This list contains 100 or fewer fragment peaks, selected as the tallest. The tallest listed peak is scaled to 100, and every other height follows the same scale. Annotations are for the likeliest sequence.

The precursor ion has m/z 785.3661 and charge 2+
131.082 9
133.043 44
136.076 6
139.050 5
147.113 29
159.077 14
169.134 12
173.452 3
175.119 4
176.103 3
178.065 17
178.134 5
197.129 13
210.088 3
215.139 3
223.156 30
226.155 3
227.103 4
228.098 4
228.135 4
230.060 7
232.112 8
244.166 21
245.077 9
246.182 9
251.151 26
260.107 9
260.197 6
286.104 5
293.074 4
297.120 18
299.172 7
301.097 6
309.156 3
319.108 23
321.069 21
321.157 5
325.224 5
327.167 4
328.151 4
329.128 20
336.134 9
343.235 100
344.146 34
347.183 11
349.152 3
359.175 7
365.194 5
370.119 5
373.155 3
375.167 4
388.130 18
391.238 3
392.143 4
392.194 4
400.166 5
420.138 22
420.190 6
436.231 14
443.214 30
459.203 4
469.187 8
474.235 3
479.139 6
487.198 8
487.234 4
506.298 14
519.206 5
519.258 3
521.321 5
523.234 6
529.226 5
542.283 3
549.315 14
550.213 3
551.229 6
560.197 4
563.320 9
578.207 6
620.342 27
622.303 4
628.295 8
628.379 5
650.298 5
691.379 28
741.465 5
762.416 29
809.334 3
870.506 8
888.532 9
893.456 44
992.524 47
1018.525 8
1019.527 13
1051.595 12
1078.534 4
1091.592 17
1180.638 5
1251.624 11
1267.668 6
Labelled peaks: y1+ +K at 147.113, y2+ +V at 246.182, y3+ +P at 343.235, y4+ +Y at 506.298, y5+ +G at 563.320, y6+ +G at 620.342, y7+ +A at 691.379, y8+ +A at 762.416, y9+ +M at 893.456, y10+ +V at 992.524, y11+ +V at 1091.592, y12+ +C[+57.0215] at 1251.624, b2+ +SA at 159.077, b3+ +C[+57.0215] at 319.108, b4+ +C[+57.0215] at 479.139, b5+ +V at 578.207, y3-H2O+ at 325.224, b3-H2O+ at 301.097, b5-H2O+ at 560.197, a2+ at 131.082, a5+ at 550.213, internal AGGY at 349.152, internal C[+57.0215]VV at 359.175, internal GGYP at 375.167, internal C[+57.0215]C[+57.0215]V at 420.138, internal C[+57.0215]C[+57.0215]VV at 519.206, imm(C(cam)) at 133.043, imm(Y) at 136.076
Peptide: SAC[+57.0215]C[+57.0215]VVMAAGGYPVK (secure)
PTMs: carbamidomethylation on C3 and carbamidomethylation on C4; Calculated mass: 1568.7149 Da; Explained intensity: 47%; Cleavages seen: 13 of 14; Protein match: Phosphoribosylamine--glycine ligase (purD, Q8REV7); Residues: 327-341; Protein's organism: Fusobacterium nucleatum; Precursor neutral mass: 1568.718 Da
Looks chimeric with: HLNALPETSNVMLK (2+), giving b2+ at 251.151, y2+ at 260.197, b3+ at 365.194, y3+ at 391.238, b4+ at 436.231, b5+ at 549.315, y9+ at 1018.525

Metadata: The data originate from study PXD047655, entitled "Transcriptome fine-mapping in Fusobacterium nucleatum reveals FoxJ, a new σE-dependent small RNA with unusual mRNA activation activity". Sample source (organism): Fusobacterium nucleatum subsp. nucleatum ATCC 23726. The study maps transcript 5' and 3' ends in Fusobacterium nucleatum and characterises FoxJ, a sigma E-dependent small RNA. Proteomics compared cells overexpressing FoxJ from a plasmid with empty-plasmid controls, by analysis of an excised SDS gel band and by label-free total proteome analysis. Experimental condition: strain: ATCC 23726; material: cells; genome: NZ_CP028109.1. Digest: trypsin. Fragment spectra were generated by HCD and measured on Orbitrap Fusion.